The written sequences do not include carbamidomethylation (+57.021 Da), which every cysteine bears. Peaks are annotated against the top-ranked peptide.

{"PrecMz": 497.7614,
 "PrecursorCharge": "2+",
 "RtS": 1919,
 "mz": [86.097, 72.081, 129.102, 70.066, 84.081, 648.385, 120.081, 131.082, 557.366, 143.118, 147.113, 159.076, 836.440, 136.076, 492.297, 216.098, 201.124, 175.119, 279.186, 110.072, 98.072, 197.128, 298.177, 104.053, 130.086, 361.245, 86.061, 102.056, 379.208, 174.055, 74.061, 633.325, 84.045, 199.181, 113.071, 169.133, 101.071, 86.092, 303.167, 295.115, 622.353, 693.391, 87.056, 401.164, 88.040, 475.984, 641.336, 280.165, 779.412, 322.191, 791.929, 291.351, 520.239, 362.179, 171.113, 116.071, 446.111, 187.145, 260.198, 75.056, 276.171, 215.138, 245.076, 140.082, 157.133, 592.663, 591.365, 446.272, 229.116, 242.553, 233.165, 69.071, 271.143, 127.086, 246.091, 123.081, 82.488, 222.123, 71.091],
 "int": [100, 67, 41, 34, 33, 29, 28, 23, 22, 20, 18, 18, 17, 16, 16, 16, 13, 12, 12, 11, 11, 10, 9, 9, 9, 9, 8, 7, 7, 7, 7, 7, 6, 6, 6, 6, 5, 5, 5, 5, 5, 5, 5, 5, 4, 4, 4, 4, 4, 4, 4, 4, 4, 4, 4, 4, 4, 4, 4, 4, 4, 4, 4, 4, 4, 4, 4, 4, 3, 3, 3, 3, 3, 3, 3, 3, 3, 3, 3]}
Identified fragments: 175.12 is y1 | 322.19 is y2 | 379.21 is y3 | 492.30 is y4 | 591.37 is y5 | 648.39 is y6 | 779.41 is y7 | 836.44 is y8 | 159.08 is b2 | 216.10 is b3 | 362.18 is y3-NH3 | 131.08 is a2 | 143.12 is IG-CO internal | 171.11 is IG internal | 246.09 is GMG internal | 72.08 is Imm-V | 86.10 is Imm-L/I | 104.05 is Imm-M | 120.08 is Imm-F
Matches:
  SAGMGVIGFR - 99%
Intensity explained: 46%
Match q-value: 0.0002
From protein: HAD hydrolase, family IA, variant 3 (ANACAC_00559, B0MAI4)
Location: 176-185
Taxon: Anaerostipes caccae
Order not fixed by the main ion series: S1-A2

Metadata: Species in the dataset: Anaerostipes caccae and Pseudoramibacter alactolyticus. Experimental condition: material: cells; time: mid-exponential phase. Proteins were digested with trypsin. Spectra were acquired by HCD fragmentation; the instrument was Q Exactive.